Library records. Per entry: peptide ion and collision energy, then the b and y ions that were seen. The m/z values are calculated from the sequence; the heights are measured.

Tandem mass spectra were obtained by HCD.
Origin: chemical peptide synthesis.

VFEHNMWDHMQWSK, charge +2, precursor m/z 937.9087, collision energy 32
[147.113,29] [y1+], [234.145,69] [y2+], [247.144,41] [b2+], [376.187,6] [b3+], [420.224,96] [y3+], [513.246,52] [b4+], [548.283,49] [y4+], [598.751,79] [b9++], [627.289,62] [b5+], [664.271,30] [b10++],
[679.323,43] [y5+], [681.790,11] [y10++], [728.300,100] [b11++], [750.319,90] [y11++], [758.329,47] [b6+], [814.840,26] [y12++], [816.382,90] [y6+], [821.340,25] [b12++], [864.856,15] [b13++], [888.375,32] [y13++],
[931.409,49] [y7+], [944.408,17] [b7+], [1059.435,69] [b8+], [1117.488,58] [y8+], [1196.494,37] [b9+], [1248.529,53] [y9+], [1327.535,30] [b10+], [1362.572,62] [y10+], [1455.593,23] [b11+], [1499.631,19] [y11+],
[1628.673,11] [y12+], [1641.673,4] [b12+]

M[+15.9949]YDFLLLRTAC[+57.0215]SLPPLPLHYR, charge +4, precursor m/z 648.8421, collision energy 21
[311.106,10] [b2+], [331.527,3] [y8+++], [343.193,18] [y5++], [426.133,6] [b3+], [496.787,100] [y8++], [534.781,4] [b8++], [560.972,6] [y14+++], [573.201,4] [b4+], [585.305,3] [b9++], [598.666,10] [y15+++],
[620.823,16] [b10++], [636.361,8] [y16+++], [674.056,6] [y17+++], [676.861,5] [y11++], [685.378,31] [y5+], [700.839,9] [b11++], [723.078,3] [y18+++], [744.355,20] [b12++], [761.421,23] [y19+++], [800.897,11] [b13++],
[895.515,15] [y7+], [992.568,13] [y8+]

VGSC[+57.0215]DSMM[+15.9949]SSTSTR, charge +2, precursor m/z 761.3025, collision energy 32
[157.097,19] [b2+], [175.119,12] [y1+], [244.129,14] [b3+], [276.167,15] [y2+], [363.199,32] [y3+], [393.177,1] [y7++], [404.160,6] [b4+], [464.246,30] [y4+], [502.213,1] [y9++], [519.187,18] [b5+],
[551.278,45] [y5+], [606.219,4] [b6+], [638.310,100] [y6+], [639.742,23] [y11++], [683.258,11] [y12++], [711.768,9] [y13++], [737.259,5] [b7+], [785.346,78] [y7+], [884.295,2] [b8+], [916.386,53] [y8+],
[1003.418,82] [y9+], [1118.445,73] [y10+], [1278.476,13] [y11+], [1365.508,6] [y12+], [1422.529,12] [y13+]

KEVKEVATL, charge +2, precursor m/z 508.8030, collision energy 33
[132.102,39] [y1+], [233.150,100] [y2+], [258.145,8] [b2+], [304.187,5] [y3+], [357.213,32] [b3+], [392.732,6] [b7++], [443.256,18] [b8++], [444.755,4] [y8++], [485.308,10] [b4+], [614.351,12] [b5+],
[660.393,10] [y6+], [713.419,20] [b6+], [759.461,18] [y7+], [784.456,52] [b7+], [885.504,19] [b8+], [888.504,24] [y8+]